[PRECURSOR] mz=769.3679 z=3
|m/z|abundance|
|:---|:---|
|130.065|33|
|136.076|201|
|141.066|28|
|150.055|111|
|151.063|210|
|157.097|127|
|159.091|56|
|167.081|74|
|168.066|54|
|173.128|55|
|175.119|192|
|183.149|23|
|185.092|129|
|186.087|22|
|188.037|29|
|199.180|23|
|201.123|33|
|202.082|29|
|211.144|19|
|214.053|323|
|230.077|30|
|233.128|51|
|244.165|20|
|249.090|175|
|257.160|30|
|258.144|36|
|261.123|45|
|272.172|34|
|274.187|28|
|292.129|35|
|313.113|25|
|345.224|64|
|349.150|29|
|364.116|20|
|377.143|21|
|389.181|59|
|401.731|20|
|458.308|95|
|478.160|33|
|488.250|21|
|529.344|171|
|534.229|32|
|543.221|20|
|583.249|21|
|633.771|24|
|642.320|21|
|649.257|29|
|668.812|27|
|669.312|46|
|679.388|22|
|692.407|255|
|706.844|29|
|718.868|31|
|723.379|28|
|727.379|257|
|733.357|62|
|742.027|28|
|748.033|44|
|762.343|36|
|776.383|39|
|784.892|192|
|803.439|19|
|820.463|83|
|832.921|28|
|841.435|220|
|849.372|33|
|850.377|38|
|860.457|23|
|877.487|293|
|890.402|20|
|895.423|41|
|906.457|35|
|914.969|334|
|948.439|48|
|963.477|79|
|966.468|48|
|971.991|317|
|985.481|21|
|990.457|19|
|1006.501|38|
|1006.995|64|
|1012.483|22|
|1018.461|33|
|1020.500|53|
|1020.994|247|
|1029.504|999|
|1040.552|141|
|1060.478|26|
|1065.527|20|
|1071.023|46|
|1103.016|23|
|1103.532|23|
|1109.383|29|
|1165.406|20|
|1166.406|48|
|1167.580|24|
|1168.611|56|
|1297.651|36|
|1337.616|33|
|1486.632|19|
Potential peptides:
* TM[Oxidation]N[Deamidated]NFLDREQYGQYALAVR, probability 0.98
Molecular formula: C100H152N28O33S
Precursor error: +0.9 ppm
Explained intensity: 67%
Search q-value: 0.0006
Source protein: Desmoglein-1 (DSG1, Q02413)
Organism: Homo sapiens
Neutral mass: 2305.082 Da
Assignments:
136.08 imm(Y)
175.12 y_1
185.09 b_2-CH4SO
186.09 int. GQ
202.08 int. N[Deamidated]N-CO
230.08 int. N[Deamidated]N
249.09 b_2
257.16 y_2-NH3
274.19 y_2
292.13 int. QY
345.22 y_3
349.15 int. QYG
364.12 b_3
377.14 int. N[Deamidated]NF
458.31 y_4
478.16 b_4
529.34 y_5
633.77 b_10(2+)
692.41 y_6
718.87 y_12-NH3(2+)
727.38 y_12(2+)
748.03 precursor-CH4SO(3+)
776.38 y_13-NH3(2+)
784.89 y_13(2+)
803.44 y_7-NH3
820.46 y_7
832.92 y_14-NH3(2+)
841.44 y_14(2+)
860.46 y_8-NH3
877.49 y_8
906.46 y_15-NH3(2+)
914.97 y_15(2+)
963.48 y_16-NH3(2+)
971.99 y_16(2+)
1020.50 y_17-H2O(2+)
1020.99 y_17-NH3(2+)
1029.50 y_17(2+)
1040.55 y_9
1071.02 y_18-CH4SO(2+)
1103.02 y_18(2+)
1168.61 y_10
1297.65 y_11
1486.63 b_12

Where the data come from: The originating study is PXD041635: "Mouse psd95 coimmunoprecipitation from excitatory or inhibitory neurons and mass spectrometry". Species of origin: Mus musculus. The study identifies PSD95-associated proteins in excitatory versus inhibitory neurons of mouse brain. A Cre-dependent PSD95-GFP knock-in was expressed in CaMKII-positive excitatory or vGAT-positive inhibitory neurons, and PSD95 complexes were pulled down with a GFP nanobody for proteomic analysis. Recorded for this sample: genotype: PSD95-GFP knock-in, Cre in CaMKII excitatory neurons; neuron type: excitatory; extract: GFP nanobody pull-down of PSD95 complexes. The digest was prepared with trypsin. Instrument: LTQ; fragmentation: HCD.